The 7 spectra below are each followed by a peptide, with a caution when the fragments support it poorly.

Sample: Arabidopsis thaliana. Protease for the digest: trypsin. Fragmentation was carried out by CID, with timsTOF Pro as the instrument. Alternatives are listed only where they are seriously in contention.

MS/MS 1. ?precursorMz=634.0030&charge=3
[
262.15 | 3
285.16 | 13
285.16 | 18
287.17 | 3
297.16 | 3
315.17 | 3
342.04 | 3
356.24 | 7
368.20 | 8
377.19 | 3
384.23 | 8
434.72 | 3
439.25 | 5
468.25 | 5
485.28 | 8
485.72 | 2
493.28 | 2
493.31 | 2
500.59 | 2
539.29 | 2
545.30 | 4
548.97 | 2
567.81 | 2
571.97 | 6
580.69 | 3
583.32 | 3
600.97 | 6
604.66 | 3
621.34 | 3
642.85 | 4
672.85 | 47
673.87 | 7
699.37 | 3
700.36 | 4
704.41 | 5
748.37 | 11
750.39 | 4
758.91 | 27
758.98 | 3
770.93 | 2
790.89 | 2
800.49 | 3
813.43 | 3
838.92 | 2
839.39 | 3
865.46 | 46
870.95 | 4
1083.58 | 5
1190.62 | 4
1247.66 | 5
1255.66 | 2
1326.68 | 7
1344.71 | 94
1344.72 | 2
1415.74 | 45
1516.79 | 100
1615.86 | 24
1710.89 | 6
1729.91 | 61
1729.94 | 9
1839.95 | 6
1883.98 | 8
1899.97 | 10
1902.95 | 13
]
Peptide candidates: {"AVNVTAPGGGSLKKENN(+0.98)SR": "85%", "AVNVTAPGGGSLKKEN(+0.98)NSR": "10%"}
The doubt is over which residue is modified.
Error: +3.2 ppm
Intensity explained: 70%
Bonds covered: 10 of 18
Peak annotations for the leading candidate:
[
262.15 | 3 y2+
285.16 | 13 b3+
285.16 | 18 none
287.17 | 3 none
297.16 | 3 int NVT-H2O
315.17 | 3 int NVT
342.04 | 3 none
356.24 | 7 a4+
368.20 | 8 none
377.19 | 3 y3+
384.23 | 8 b4+
434.72 | 3 none
439.25 | 5 none
468.25 | 5 b5-NH3+
485.28 | 8 b5+
485.72 | 2 none
493.28 | 2 none
493.31 | 2 none
500.59 | 2 none
539.29 | 2 b6-NH3+
545.30 | 4 none
548.97 | 2 none
567.81 | 2 none
571.97 | 6 none
580.69 | 3 none
583.32 | 3 none
600.97 | 6 none
604.66 | 3 none
621.34 | 3 none
642.85 | 4 none
672.85 | 47 y13++
673.87 | 7 none
699.37 | 3 y14-H2O++
700.36 | 4 none
704.41 | 5 none
748.37 | 11 y6+
750.39 | 4 b9-NH3+
758.91 | 27 none
758.98 | 3 none
770.93 | 2 none
790.89 | 2 none
800.49 | 3 none
813.43 | 3 none
838.92 | 2 none
839.39 | 3 none
865.46 | 46 y17++
870.95 | 4 none
1083.58 | 5 none
1190.62 | 4 y11+
1247.66 | 5 y12+
1255.66 | 2 none
1326.68 | 7 y13-H2O+
1344.71 | 94 y13+
1344.72 | 2 none
1415.74 | 45 y14+
1516.79 | 100 y15+
1615.86 | 24 y16+
1710.89 | 6 none
1729.91 | 61 y17+
1729.94 | 9 none
1839.95 | 6 none
1883.98 | 8 none
1899.97 | 10 none
1902.95 | 13 none
]

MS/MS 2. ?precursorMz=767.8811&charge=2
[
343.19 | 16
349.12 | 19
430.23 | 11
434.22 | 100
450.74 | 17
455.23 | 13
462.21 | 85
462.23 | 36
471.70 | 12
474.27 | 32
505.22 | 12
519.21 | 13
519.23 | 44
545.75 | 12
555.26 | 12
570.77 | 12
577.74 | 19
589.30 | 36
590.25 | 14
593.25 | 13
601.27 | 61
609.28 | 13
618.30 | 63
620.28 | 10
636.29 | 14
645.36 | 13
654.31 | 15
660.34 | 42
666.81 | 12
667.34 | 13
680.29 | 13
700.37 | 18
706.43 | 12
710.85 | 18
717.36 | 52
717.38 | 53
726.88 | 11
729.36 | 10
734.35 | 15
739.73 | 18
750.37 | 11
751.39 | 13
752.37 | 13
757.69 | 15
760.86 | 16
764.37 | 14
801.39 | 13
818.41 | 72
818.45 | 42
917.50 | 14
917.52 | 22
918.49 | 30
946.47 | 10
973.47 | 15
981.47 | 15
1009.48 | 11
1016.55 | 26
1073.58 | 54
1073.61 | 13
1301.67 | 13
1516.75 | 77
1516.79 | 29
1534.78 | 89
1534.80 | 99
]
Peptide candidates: {"M(+15.99)SNIGVVTGAN(+0.98)GEIR": "98%"}
Error: +1.3 ppm
Intensity explained: 38%
Bonds covered: 9 of 14
Peak annotations:
[
343.19 | 16 none
349.12 | 19 b3+
430.23 | 11 none
434.22 | 100 none
450.74 | 17 none
455.23 | 13 b5-CH4SO+
462.21 | 85 b4+
462.23 | 36 none
471.70 | 12 none
474.27 | 32 y4+
505.22 | 12 none
519.21 | 13 none
519.23 | 44 b5+
545.75 | 12 none
555.26 | 12 none
570.77 | 12 none
577.74 | 19 none
589.30 | 36 y5+
590.25 | 14 none
593.25 | 13 none
601.27 | 61 b6-NH3+
609.28 | 13 none
618.30 | 63 b6+
620.28 | 10 none
636.29 | 14 none
645.36 | 13 none
654.31 | 15 none
660.34 | 42 y6+
666.81 | 12 none
667.34 | 13 none
680.29 | 13 none
700.37 | 18 none
706.43 | 12 none
710.85 | 18 none
717.36 | 52 b7+
717.38 | 53 none
726.88 | 11 none
729.36 | 10 none
734.35 | 15 none
739.73 | 18 none
750.37 | 11 none
751.39 | 13 none
752.37 | 13 none
757.69 | 15 none
760.86 | 16 none
764.37 | 14 none
801.39 | 13 b8-NH3+
818.41 | 72 b8+
818.45 | 42 none
917.50 | 14 none
917.52 | 22 none
918.49 | 30 a10+
946.47 | 10 b10+
973.47 | 15 none
981.47 | 15 none
1009.48 | 11 none
1016.55 | 26 y10+
1073.58 | 54 y11+
1073.61 | 13 none
1301.67 | 13 none
1516.75 | 77 none
1516.79 | 29 none
1534.78 | 89 none
1534.80 | 99 none
]

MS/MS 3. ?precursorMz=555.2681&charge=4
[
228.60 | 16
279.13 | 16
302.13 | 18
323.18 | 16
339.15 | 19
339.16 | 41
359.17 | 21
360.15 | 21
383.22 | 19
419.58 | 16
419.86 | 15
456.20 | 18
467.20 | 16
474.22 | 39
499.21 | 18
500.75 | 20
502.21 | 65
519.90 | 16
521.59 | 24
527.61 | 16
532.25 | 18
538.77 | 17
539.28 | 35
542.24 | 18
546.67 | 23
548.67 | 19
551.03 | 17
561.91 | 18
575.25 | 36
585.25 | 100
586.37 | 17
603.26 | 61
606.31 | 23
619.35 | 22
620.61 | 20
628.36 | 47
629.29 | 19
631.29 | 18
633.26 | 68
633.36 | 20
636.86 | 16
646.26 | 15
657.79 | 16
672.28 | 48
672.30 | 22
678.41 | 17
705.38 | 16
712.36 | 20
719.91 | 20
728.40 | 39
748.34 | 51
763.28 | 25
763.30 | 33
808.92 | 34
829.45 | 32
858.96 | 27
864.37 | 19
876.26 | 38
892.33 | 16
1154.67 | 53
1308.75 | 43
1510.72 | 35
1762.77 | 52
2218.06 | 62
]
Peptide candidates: {"HNSYTC(+57.02)EATH(+57.02)KTSTSPIVK": "35%", "HNSYTC(+57.02)EATHK(+57.02)TSTSPIVK": "30%", "none of these": "35%"}
The doubt is over which residue is modified.
Peak annotations for the leading candidate:
[
228.60 | 16 none
279.13 | 16 none
302.13 | 18 b5++
323.18 | 16 none
339.15 | 19 b3+
339.16 | 41 none
359.17 | 21 none
360.15 | 21 none
383.22 | 19 none
419.58 | 16 none
419.86 | 15 none
456.20 | 18 none
467.20 | 16 none
474.22 | 39 a4+
499.21 | 18 none
500.75 | 20 none
502.21 | 65 b4+
519.90 | 16 none
521.59 | 24 none
527.61 | 16 none
532.25 | 18 none
538.77 | 17 none
539.28 | 35 y14+++
542.24 | 18 none
546.67 | 23 none
548.67 | 19 none
551.03 | 17 none
561.91 | 18 none
575.25 | 36 none
585.25 | 100 b5-H2O+
586.37 | 17 none
603.26 | 61 b5+
606.31 | 23 none
619.35 | 22 y11-H2O++
620.61 | 20 b16+++
628.36 | 47 y11++
629.29 | 19 none
631.29 | 18 none
633.26 | 68 none
633.36 | 20 none
636.86 | 16 none
646.26 | 15 none
657.79 | 16 none
672.28 | 48 none
672.30 | 22 none
678.41 | 17 none
705.38 | 16 none
712.36 | 20 none
719.91 | 20 none
728.40 | 39 y13++
748.34 | 51 none
763.28 | 25 none
763.30 | 33 b6+
808.92 | 34 none
829.45 | 32 none
858.96 | 27 none
864.37 | 19 none
876.26 | 38 none
892.33 | 16 b7+
1154.67 | 53 y10+
1308.75 | 43 y12-H2O+
1510.72 | 35 none
1762.77 | 52 b15+
2218.06 | 62 none
]

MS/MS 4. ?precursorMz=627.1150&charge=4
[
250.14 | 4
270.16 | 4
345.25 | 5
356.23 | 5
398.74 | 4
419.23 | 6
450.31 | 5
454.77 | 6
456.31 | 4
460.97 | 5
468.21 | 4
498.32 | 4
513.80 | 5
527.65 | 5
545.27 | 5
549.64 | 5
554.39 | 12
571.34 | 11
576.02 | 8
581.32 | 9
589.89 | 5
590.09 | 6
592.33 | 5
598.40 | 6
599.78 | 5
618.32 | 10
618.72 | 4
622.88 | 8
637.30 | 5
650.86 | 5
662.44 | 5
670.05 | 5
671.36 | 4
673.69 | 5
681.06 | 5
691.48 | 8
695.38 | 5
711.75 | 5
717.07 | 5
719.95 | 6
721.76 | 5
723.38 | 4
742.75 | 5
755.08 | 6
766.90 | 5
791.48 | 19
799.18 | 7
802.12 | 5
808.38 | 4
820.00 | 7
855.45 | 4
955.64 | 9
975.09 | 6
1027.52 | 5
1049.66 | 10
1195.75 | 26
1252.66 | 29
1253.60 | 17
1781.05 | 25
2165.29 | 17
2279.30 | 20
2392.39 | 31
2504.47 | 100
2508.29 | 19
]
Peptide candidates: {"(+57.02)-LLNKAQAEAEGKPAESKKPIVVK": "20%", "LLNK(+57.02)AQAEAEGKPAESKKPIVVK": "10%", "none of these": "70%"}
The doubt is over which residue is modified.
Peak annotations for the leading candidate:
[
250.14 | 4 none
270.16 | 4 none
345.25 | 5 y3+
356.23 | 5 none
398.74 | 4 b7++
419.23 | 6 none
450.31 | 5 none
454.77 | 6 none
456.31 | 4 none
460.97 | 5 none
468.21 | 4 none
498.32 | 4 none
513.80 | 5 none
527.65 | 5 y15+++
545.27 | 5 none
549.64 | 5 none
554.39 | 12 none
571.34 | 11 none
576.02 | 8 none
581.32 | 9 none
589.89 | 5 none
590.09 | 6 none
592.33 | 5 none
598.40 | 6 none
599.78 | 5 none
618.32 | 10 none
618.72 | 4 none
622.88 | 8 none
637.30 | 5 none
650.86 | 5 none
662.44 | 5 none
670.05 | 5 none
671.36 | 4 none
673.69 | 5 none
681.06 | 5 none
691.48 | 8 none
695.38 | 5 b13-H2O++
711.75 | 5 none
717.07 | 5 none
719.95 | 6 none
721.76 | 5 none
723.38 | 4 none
742.75 | 5 none
755.08 | 6 none
766.90 | 5 none
791.48 | 19 none
799.18 | 7 none
802.12 | 5 none
808.38 | 4 none
820.00 | 7 none
855.45 | 4 none
955.64 | 9 none
975.09 | 6 none
1027.52 | 5 none
1049.66 | 10 none
1195.75 | 26 y11+
1252.66 | 29 none
1253.60 | 17 none
1781.05 | 25 none
2165.29 | 17 none
2279.30 | 20 none
2392.39 | 31 none
2504.47 | 100 none
2508.29 | 19 none
]

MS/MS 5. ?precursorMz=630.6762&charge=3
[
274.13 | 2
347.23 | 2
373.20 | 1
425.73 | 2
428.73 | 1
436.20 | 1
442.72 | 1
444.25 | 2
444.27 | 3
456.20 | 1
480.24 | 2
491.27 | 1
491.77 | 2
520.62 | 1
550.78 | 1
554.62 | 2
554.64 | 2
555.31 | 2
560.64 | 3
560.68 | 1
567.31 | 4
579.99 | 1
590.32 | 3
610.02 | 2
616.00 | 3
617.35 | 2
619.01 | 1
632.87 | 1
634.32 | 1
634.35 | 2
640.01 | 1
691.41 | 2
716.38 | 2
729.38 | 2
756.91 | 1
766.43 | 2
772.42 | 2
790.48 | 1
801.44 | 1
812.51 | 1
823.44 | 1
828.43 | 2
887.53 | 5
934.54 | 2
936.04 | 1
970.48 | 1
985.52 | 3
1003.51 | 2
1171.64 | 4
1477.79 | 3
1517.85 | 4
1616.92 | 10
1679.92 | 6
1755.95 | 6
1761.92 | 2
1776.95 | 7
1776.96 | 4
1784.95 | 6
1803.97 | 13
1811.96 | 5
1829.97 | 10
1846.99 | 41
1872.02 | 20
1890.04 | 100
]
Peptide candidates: {"LC(+57.02)VLHEKTPVSEKVTK + a sodium ion in place of a proton (+21.982 Da) (site open)": "40%", "none of these": "60%"}
Peak annotations:
[
274.13 | 2 b2+
347.23 | 2 y3+
373.20 | 1 b3+
425.73 | 2 none
428.73 | 1 none
436.20 | 1 none
442.72 | 1 b7-H2O++
444.25 | 2 none
444.27 | 3 y8++
456.20 | 1 none
480.24 | 2 none
491.27 | 1 none
491.77 | 2 none
520.62 | 1 none
550.78 | 1 b9++
554.62 | 2 none
554.64 | 2 none
555.31 | 2 none
560.64 | 3 none
560.68 | 1 none
567.31 | 4 none
579.99 | 1 none
590.32 | 3 none
610.02 | 2 none
616.00 | 3 none
617.35 | 2 none
619.01 | 1 none
632.87 | 1 none
634.32 | 1 none
634.35 | 2 y11++
640.01 | 1 none
691.41 | 2 y6+
716.38 | 2 none
729.38 | 2 none
756.91 | 1 none
766.43 | 2 none
772.42 | 2 b13++
790.48 | 1 y7+
801.44 | 1 none
812.51 | 1 none
823.44 | 1 none
828.43 | 2 none
887.53 | 5 y8+
934.54 | 2 none
936.04 | 1 none
970.48 | 1 none
985.52 | 3 none
1003.51 | 2 b8+
1171.64 | 4 none
1477.79 | 3 none
1517.85 | 4 y13+
1616.92 | 10 y14+
1679.92 | 6 none
1755.95 | 6 none
1761.92 | 2 none
1776.95 | 7 y15+
1776.96 | 4 none
1784.95 | 6 none
1803.97 | 13 none
1811.96 | 5 none
1829.97 | 10 none
1846.99 | 41 none
1872.02 | 20 none
1890.04 | 100 precursor+
]

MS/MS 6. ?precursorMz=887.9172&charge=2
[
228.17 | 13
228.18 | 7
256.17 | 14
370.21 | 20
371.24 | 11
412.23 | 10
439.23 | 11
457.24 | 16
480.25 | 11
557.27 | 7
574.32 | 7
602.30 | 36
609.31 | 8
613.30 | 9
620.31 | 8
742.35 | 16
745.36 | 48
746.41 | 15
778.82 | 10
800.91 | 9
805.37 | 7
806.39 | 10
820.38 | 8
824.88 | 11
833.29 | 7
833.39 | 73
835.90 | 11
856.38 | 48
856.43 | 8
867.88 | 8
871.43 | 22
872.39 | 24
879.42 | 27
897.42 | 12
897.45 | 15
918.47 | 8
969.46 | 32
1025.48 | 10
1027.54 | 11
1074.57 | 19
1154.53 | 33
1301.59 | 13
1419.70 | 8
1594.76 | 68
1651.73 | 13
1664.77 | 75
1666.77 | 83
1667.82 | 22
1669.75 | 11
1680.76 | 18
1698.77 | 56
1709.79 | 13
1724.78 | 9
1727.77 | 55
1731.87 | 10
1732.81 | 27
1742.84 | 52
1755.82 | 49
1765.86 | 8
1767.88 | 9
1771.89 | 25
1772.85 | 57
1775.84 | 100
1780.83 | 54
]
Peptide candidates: {"(+57.02)-VVNSYWLNEDSTYK": "40%", "none of these": "60%"}
Peak annotations:
[
228.17 | 13 a2+
228.18 | 7 none
256.17 | 14 b2+
370.21 | 20 b3+
371.24 | 11 none
412.23 | 10 none
439.23 | 11 b4-H2O+
457.24 | 16 b4+
480.25 | 11 y4-H2O+
557.27 | 7 none
574.32 | 7 none
602.30 | 36 b5-H2O+
609.31 | 8 none
613.30 | 9 y5+
620.31 | 8 b5+
742.35 | 16 none
745.36 | 48 none
746.41 | 15 none
778.82 | 10 none
800.91 | 9 none
805.37 | 7 none
806.39 | 10 b6+
820.38 | 8 none
824.88 | 11 none
833.29 | 7 none
833.39 | 73 none
835.90 | 11 none
856.38 | 48 y7+
856.43 | 8 none
867.88 | 8 none
871.43 | 22 none
872.39 | 24 none
879.42 | 27 precursor-NH3++
897.42 | 12 none
897.45 | 15 none
918.47 | 8 none
969.46 | 32 y8+
1025.48 | 10 none
1027.54 | 11 none
1074.57 | 19 none
1154.53 | 33 none
1301.59 | 13 y10-NH3+
1419.70 | 8 none
1594.76 | 68 none
1651.73 | 13 none
1664.77 | 75 none
1666.77 | 83 none
1667.82 | 22 none
1669.75 | 11 none
1680.76 | 18 none
1698.77 | 56 none
1709.79 | 13 none
1724.78 | 9 none
1727.77 | 55 none
1731.87 | 10 none
1732.81 | 27 none
1742.84 | 52 none
1755.82 | 49 none
1765.86 | 8 none
1767.88 | 9 none
1771.89 | 25 none
1772.85 | 57 none
1775.84 | 100 none
1780.83 | 54 none
]

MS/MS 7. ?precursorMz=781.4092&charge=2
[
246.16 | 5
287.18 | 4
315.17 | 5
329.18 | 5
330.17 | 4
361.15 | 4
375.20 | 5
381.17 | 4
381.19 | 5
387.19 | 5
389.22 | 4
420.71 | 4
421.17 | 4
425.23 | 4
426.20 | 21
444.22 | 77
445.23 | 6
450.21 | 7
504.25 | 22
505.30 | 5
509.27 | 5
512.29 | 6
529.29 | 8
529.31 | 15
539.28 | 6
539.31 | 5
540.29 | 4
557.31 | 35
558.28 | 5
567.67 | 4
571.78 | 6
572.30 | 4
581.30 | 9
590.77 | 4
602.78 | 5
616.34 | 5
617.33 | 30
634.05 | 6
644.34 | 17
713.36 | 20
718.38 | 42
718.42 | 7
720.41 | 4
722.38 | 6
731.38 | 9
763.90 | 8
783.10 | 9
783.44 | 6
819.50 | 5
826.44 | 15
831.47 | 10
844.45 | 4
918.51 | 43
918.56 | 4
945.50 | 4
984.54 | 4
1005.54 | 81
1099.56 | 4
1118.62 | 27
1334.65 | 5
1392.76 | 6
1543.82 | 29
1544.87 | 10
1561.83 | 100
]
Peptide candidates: {"(+57.02)-IGSEISSLTLEEAR": "35%", "none of these": "65%"}
Peak annotations:
[
246.16 | 5 y2+
287.18 | 4 a3+
315.17 | 5 b3+
329.18 | 5 none
330.17 | 4 int SEI
361.15 | 4 none
375.20 | 5 y3+
381.17 | 4 none
381.19 | 5 none
387.19 | 5 int GSEI
389.22 | 4 none
420.71 | 4 none
421.17 | 4 none
425.23 | 4 none
426.20 | 21 b4-H2O+
444.22 | 77 b4+
445.23 | 6 none
450.21 | 7 none
504.25 | 22 y4+
505.30 | 5 none
509.27 | 5 none
512.29 | 6 none
529.29 | 8 none
529.31 | 15 none
539.28 | 6 b5-H2O+
539.31 | 5 none
540.29 | 4 none
557.31 | 35 b5+
558.28 | 5 none
567.67 | 4 none
571.78 | 6 none
572.30 | 4 none
581.30 | 9 none
590.77 | 4 none
602.78 | 5 none
616.34 | 5 a6+
617.33 | 30 y5+
634.05 | 6 none
644.34 | 17 b6+
713.36 | 20 b7-H2O+
718.38 | 42 y6+
718.42 | 7 none
720.41 | 4 none
722.38 | 6 none
731.38 | 9 b7+
763.90 | 8 none
783.10 | 9 none
783.44 | 6 none
819.50 | 5 none
826.44 | 15 b8-H2O+
831.47 | 10 y7+
844.45 | 4 b8+
918.51 | 43 y8+
918.56 | 4 none
945.50 | 4 b9+
984.54 | 4 none
1005.54 | 81 y9+
1099.56 | 4 none
1118.62 | 27 y10+
1334.65 | 5 none
1392.76 | 6 none
1543.82 | 29 none
1544.87 | 10 none
1561.83 | 100 precursor+
]